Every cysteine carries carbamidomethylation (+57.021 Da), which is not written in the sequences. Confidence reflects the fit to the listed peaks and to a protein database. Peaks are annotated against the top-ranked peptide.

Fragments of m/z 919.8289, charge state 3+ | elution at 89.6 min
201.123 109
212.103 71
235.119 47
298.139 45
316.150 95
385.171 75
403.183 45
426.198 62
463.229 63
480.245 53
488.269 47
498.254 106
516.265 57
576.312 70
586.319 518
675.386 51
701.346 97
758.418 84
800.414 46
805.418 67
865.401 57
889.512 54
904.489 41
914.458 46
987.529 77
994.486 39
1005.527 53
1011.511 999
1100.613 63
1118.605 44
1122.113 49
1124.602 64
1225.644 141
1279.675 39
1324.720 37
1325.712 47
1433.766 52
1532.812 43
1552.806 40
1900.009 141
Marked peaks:
586.319 y5
701.346 y6 +D
800.414 y7 +V
914.458 y8 +N
1011.511 y9 +P
1124.602 y10 +L
1225.644 y11 +T
1324.720 y12 +V
1552.806 y14 +DI
1900.009 y17 +PHL
201.123 b2 +SL
316.150 b3 +D
403.183 b4 +S
516.265 b5 +L
1433.766 b13
994.486 y9-17
1005.527 y18-18^2
298.139 b3-18
385.171 b4-18
498.254 b5-18
488.269 a5
212.103 PN internal
235.119 PH internal
426.198 PNVD internal
463.229 PHLD internal
576.312 PHLDI internal
675.386 PHLDIV internal
1325.712 y12 iso1
Match: SLDSLITQPHLDIVTLPNVDPNLDK 0.99
Modified residues: none | Formula: C122H201N31O41 | Monoisotopic mass: 2756.4596 Da | Matched intensity: 83% | Bond coverage: 14 of 24 | From protein: Multicopper oxidase (SMACR_03042, A0A8S8ZTW7) | Termini: one end was not made by the enzyme

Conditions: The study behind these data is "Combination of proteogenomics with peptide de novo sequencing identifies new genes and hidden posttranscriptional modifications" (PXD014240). Organism: Sordaria macrospora. The sample: strain: R19027 (wild type); genotype: wild type; genome: PRJNA391581; material: mycelium; time: 7 days; medium: BMM liquid medium; method: trypsin digestion, pH 8. The digest was prepared with trypsin.